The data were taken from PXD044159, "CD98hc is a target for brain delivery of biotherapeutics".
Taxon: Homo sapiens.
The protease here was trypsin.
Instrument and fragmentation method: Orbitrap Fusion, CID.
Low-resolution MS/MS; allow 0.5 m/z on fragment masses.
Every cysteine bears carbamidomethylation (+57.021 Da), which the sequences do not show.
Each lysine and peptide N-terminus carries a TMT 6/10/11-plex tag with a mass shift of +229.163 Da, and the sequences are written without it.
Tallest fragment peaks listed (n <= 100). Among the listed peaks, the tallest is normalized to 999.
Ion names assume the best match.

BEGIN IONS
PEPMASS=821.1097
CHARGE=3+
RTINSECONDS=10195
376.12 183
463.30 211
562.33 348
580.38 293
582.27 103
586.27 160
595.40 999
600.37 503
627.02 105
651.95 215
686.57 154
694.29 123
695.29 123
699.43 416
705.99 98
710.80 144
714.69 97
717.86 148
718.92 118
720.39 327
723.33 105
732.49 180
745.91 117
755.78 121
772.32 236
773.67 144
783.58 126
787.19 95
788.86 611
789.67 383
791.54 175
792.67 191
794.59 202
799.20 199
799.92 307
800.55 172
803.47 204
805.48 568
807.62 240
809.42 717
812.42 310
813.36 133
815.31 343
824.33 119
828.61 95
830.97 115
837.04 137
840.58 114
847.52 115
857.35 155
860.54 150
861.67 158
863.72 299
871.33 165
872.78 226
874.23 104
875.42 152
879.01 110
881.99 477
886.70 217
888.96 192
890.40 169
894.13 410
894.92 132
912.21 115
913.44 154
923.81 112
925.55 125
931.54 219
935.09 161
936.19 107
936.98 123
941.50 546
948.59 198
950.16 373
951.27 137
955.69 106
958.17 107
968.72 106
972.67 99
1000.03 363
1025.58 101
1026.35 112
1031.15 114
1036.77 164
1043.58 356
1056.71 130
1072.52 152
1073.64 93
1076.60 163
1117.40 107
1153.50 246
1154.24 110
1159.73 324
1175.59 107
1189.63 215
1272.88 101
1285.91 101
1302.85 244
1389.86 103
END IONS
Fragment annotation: {"463.30": "y2 +SK", "600.37": "y3 +H", "699.43": "y4 +V", "941.50": "y7 +GAN", "1072.52": "y8 +M", "1159.73": "y9 +S", "580.38": "y9^2", "720.39": "b5", "948.59": "b7 +VE", "1076.60": "b8 +Q", "1189.63": "b9 +L", "595.40": "b9^2", "651.95": "b10^2 +I", "695.29": "b11^2 +S", "881.99": "b15^2", "1000.03": "b17^2 +VH", "1043.58": "b18^2 +S", "931.54": "b16^2 or b7-NH3", "815.31": "parent-H2O^3", "1073.64": "y8+i"}
Rank 1: GFASQVEQLISMGANVHSK (prob. 0.99)
Theoretical neutral mass: 2460.3201 Da
Error: -5.2 ppm
Explained intensity: 31%
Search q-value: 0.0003
Protein: 3'-5' RNA helicase YTHDC2 (YTHDC2, Q9H6S0)
Protein positions: 518-536